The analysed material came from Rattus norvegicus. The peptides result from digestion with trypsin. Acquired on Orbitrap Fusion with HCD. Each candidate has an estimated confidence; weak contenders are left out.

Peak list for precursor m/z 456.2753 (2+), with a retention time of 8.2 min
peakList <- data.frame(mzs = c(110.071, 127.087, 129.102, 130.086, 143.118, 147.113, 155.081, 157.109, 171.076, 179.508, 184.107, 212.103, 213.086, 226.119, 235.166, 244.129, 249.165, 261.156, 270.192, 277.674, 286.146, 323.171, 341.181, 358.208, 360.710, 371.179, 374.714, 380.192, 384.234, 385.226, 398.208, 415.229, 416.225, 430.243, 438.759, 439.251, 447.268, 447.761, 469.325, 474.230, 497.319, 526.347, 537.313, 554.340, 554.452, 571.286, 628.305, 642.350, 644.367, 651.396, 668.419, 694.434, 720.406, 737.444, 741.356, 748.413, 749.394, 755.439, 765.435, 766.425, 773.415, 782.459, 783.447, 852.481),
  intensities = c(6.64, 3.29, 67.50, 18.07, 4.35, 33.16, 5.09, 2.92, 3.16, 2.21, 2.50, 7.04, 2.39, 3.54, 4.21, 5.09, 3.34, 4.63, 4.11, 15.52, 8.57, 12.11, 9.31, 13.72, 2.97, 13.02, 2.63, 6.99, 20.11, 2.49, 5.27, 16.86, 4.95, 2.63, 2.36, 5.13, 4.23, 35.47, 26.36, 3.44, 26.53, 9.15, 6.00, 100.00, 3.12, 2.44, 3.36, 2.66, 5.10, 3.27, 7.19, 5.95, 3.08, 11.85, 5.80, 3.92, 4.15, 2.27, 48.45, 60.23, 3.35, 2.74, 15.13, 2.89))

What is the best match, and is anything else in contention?
RLNIGPNK
Probability correct: 0.99

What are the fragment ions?
127.087 -> internal GP-28, 129.102 -> y1-18, 130.086 -> y1-17, 147.113 -> y1, 155.081 -> internal GP, 184.107 -> internal PN-28, 212.103 -> internal PN, 244.129 -> y2-17, 249.165 -> b4^2+, 261.156 -> y2, 270.192 -> b2, 277.674 -> b5^2+, 341.181 -> y3-17, 358.208 -> y3, 384.234 -> b3, 415.229 -> y4, 447.268 -> precursor-18^2+, 447.761 -> precursor-17^2+, 469.325 -> a4, 497.319 -> b4, 526.347 -> a5, 537.313 -> b5-17, 554.340 -> b5, 642.350 -> y6, 651.396 -> b6, 737.444 -> a7, 748.413 -> b7-17, 755.439 -> y7, 765.435 -> b7

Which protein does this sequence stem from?
Collagen alpha-3(VI) chain (Col6a3, A0A8I6AHL9), residues 1463 to 1470 (other genes whose proteins hold it: 1).

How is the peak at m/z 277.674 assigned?
Ion: b5^2+. m/z: 277.674. Corresponds to the first 5 residues (RLNIG), charge 2+.